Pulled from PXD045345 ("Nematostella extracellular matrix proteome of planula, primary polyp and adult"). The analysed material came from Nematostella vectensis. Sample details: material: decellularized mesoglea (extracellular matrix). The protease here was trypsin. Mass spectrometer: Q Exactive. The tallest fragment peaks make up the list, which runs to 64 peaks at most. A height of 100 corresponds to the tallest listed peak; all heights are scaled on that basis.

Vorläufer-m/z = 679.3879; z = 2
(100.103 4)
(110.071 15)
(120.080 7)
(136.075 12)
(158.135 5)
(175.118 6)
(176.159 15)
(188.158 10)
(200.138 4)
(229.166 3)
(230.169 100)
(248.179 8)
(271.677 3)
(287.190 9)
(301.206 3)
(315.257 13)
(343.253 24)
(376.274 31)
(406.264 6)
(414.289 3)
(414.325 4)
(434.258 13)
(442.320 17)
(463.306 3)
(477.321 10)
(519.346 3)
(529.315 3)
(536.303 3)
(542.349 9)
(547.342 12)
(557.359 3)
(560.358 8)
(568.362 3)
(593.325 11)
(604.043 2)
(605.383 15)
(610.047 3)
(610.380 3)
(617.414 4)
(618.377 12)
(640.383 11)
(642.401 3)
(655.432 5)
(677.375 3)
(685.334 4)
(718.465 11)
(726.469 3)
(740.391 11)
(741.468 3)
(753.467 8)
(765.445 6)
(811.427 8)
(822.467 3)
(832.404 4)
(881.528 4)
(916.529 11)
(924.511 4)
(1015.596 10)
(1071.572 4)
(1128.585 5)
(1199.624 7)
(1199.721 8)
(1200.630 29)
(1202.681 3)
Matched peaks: [(376.274, "y1 +K(+229.16)"), (536.303, "y2 +C(+57.02)"), (593.325, "y3 +G"), (740.391, "y4 +F"), (811.427, "y5 +A"), (924.511, "y6 +L"), (1071.572, "y7 +F"), (287.190, "b1 +(+229.16)-G"), (434.258, "b2 +F"), (547.342, "b3 +L"), (618.377, "b4 +A"), (765.445, "b5 +F"), (822.467, "b6 +G"), (406.264, "a2"), (519.346, "a3"), (120.080, "imm(F)"), (230.169, "intact tag")]
Best hit: (+229.16)-GFLAFGC(+57.02)K(+229.16) [0.99]
Modifications: a TMT 6/10/11-plex tag on the N-terminus, carbamidomethylation on C7 and a TMT 6/10/11-plex tag on K8
Calculated monoisotopic mass: 1356.7630 Da
Precursor error: -1.3 ppm
Cleavages seen: 7 of 7
Measured neutral mass: 1356.761 Da
Order not shown by the fragments: none